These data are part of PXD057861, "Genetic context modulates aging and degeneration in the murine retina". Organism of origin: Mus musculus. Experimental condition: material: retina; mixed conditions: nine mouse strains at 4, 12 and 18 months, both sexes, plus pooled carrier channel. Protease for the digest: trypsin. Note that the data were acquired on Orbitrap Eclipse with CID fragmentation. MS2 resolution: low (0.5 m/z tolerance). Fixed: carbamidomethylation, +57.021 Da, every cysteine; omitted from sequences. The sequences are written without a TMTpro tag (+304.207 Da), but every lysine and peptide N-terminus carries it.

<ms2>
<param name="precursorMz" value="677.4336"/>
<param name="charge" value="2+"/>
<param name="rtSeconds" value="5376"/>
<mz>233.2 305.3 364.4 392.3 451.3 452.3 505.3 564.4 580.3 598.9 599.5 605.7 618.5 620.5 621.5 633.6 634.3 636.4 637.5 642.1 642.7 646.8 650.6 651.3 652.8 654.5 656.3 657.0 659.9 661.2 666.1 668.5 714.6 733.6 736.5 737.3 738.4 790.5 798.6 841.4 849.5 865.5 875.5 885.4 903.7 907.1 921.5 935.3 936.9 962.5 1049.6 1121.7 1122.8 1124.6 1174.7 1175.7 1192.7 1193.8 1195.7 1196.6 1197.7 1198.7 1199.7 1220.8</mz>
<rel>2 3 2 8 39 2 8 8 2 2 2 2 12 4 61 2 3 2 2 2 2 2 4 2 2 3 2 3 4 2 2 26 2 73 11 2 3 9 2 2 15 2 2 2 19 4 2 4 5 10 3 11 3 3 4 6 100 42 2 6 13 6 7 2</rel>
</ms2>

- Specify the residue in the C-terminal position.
  Lysine, symbol K.

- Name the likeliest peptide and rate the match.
  SLIDGIK, fairly high

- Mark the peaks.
  b1 392.3 | y1 451.3 | y1 isotope 452.3 | b2 505.3 | y2 564.4 | b3 618.5 | y3 621.5 | precursor-H2O²⁺ 668.5 | b4 733.6 | y4 736.5 | b5 790.5 | y5 849.5 | b6 903.7 | y6 962.5

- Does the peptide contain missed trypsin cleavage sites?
  None present.